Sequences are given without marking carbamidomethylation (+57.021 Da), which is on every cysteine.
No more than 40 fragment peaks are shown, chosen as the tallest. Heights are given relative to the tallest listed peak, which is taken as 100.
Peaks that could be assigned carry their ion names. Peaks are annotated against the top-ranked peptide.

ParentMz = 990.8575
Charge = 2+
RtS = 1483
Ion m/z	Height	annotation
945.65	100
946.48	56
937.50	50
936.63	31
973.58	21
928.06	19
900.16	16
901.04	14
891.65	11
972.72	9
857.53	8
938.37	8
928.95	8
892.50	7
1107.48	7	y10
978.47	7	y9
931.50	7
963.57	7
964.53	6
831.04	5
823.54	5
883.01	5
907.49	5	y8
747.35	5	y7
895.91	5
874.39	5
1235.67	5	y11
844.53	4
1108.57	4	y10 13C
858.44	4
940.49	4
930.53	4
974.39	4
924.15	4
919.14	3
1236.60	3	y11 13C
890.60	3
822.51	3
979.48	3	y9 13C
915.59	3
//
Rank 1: CCAADDKEACFAVEGPK plus an iron(III) ion in place of three protons (+52.911 Da), site not determined (prob. 40%); else other (prob. 60%)
Precursor neutral mass: 1979.700 Da

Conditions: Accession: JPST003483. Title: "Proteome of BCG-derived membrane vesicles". The origin of the sample is Mycobacterium tuberculosis variant bovis BCG. Conditions of this sample: strain: BCG; material: membrane vesicles; extract: SDS-PAGE in-gel tryptic digest. Digestion was done with trypsin. Which instrument? LTQ Orbitrap Velos Pro. Fragment masses are of low resolution, good to about 0.5 m/z.